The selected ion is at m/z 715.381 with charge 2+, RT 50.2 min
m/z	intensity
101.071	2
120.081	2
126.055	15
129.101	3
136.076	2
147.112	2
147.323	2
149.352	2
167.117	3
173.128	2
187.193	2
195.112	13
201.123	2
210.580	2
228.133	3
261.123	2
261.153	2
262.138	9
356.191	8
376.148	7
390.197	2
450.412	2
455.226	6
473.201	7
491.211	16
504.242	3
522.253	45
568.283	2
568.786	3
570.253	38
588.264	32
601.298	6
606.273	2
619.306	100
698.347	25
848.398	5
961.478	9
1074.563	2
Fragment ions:
imm. Q: 101.071
y1-H2O: 129.101
y1: 147.112
b2: 228.133
y2: 261.153
b3: 356.191
y3: 390.197
y5-H2O: 588.264
y5: 606.273
y7: 848.398
y8: 961.478
y9: 1074.563
Match: LNQLLELTDENK, 99%
PTMs: none
Chemical formula: C61H104N16O23
Matched intensity: 19%
Cleavages seen: 8 of 11
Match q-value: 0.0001
Taxon: Saccharomyces cerevisiae
Order not shown by the fragments: L1-N2, E6-L7, T8-D9

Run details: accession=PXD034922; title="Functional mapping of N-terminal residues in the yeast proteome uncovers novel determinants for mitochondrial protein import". Organism(s): Saccharomyces cerevisiae. Sample details: strain: BY4741; material: cells; genotype: NAT3-protein A tagged; treatment: bait Nat3p (NatB); extract: IgG affinity purification of translating ribosomes (sel-TRAP). The proteins were cleaved with trypsin. Mass spectrometer: Q Exactive. Fragmentation method: HCD.